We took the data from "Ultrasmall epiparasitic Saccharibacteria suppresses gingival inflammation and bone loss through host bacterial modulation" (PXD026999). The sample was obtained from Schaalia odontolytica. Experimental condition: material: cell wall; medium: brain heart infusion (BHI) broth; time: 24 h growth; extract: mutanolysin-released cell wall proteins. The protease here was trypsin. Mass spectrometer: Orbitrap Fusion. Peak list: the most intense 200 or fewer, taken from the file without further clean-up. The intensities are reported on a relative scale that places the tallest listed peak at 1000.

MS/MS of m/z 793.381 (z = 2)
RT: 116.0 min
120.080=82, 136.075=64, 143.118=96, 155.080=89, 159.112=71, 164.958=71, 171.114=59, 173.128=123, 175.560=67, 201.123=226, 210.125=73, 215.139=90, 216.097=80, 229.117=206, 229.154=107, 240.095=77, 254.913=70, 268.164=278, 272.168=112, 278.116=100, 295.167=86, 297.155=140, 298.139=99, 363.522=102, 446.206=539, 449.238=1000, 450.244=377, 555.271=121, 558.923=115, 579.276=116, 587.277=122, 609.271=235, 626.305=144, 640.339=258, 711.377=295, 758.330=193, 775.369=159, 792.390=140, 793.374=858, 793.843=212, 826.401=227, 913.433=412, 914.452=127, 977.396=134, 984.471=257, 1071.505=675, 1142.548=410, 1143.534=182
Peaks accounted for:
  272.168 y2 +PR
  640.339 y6
  711.377 y7 +A
  826.401 y8 +D
  913.433 y9 +S
  984.471 y10 +A
  1071.505 y11 +S
  1142.548 y12 +A
  298.139 b3-H2O
  159.112 a2
  793.374 precursor++
Match: SVEQASASDAPAEAPR, probability 0.90
Elemental formula: C64H104N20O27 | Calculated monoisotopic mass: 1584.7380 Da | Backbone bonds with an ion: 8 of 15 | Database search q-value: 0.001 | Order taken from the database: S1-Q4, P11-A14, P15-R16